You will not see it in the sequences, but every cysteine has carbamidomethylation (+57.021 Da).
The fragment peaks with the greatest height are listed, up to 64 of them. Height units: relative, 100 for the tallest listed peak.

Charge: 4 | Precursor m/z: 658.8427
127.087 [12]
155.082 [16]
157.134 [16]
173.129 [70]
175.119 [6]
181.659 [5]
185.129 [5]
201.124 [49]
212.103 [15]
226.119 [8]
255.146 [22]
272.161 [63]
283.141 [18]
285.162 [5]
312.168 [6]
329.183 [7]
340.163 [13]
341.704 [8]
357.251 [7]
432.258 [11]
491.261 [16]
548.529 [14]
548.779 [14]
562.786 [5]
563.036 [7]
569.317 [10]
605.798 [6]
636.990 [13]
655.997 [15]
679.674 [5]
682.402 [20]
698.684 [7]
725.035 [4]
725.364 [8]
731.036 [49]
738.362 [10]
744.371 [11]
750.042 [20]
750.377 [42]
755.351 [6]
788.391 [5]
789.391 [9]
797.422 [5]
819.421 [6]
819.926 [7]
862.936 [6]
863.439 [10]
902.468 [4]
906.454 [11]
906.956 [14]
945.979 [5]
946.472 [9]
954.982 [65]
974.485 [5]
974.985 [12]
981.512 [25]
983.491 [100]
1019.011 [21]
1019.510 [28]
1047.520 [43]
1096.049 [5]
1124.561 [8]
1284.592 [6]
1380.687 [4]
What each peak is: 175.119 y(1) | 432.258 y(4) | 569.317 y(5) | 285.162 y(5)²⁺ | 682.402 y(6) | 341.704 y(6)²⁺ | 797.422 y(7) | 981.512 y(9) | 491.261 y(9)²⁺ | 1380.687 y(13) | 819.421 y(15)²⁺ | 862.936 y(16)²⁺ | 906.454 y(17)²⁺ | 954.982 y(18)²⁺ | 636.990 y(18)³⁺ | 983.491 y(19)²⁺ | 655.997 y(19)³⁺ | 1019.011 y(20)²⁺ | 679.674 y(20)³⁺ | 1047.520 y(21)²⁺ | 698.684 y(21)³⁺ | 1096.049 y(22)²⁺ | 731.036 y(22)³⁺ | 1124.561 y(23)²⁺ | 750.042 y(23)³⁺ | 201.124 b(2) | 272.161 b(3) | 945.979 y(18)-H2O²⁺ | 946.472 y(18)-NH3²⁺ | 974.485 y(19)-H2O²⁺ | 974.985 y(19)-NH3²⁺ | 173.129 a(2) | 127.087 int. GP-CO | 155.082 int. GP | 157.134 int. AI-CO | 185.129 int. AI | 212.103 int. GPG | 226.119 int. QP | 283.141 int. GPGA | 750.377 y(23)³⁺+i | 819.926 y(15)²⁺+i | 863.439 y(16)²⁺+i | 906.956 y(17)²⁺+i | 1019.510 y(20)²⁺+i
Rank 1: TVAIGPGAGPSSTRPSSQPSDLHSGLR [0.99]
PTMs: none | Chemical formula: C110H182N36O39 | Share of listed intensity explained: 84% | Cleavages seen: 18 of 26 | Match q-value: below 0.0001 | Protein: Anti-sigma factor antagonist (Rv1904, O07728) | Location: 3-29 | Protein's organism: Mycobacterium tuberculosis | Order not fixed by the main ion series: T1-V2, T13-R14, P15-Q18, P19-S20, S24-L26

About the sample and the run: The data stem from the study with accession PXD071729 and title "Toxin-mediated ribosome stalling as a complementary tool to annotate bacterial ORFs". In terms of species, the sample is from Mycobacterium tuberculosis H37Rv. Protease for the digest: trypsin. Instrument used: Orbitrap Eclipse.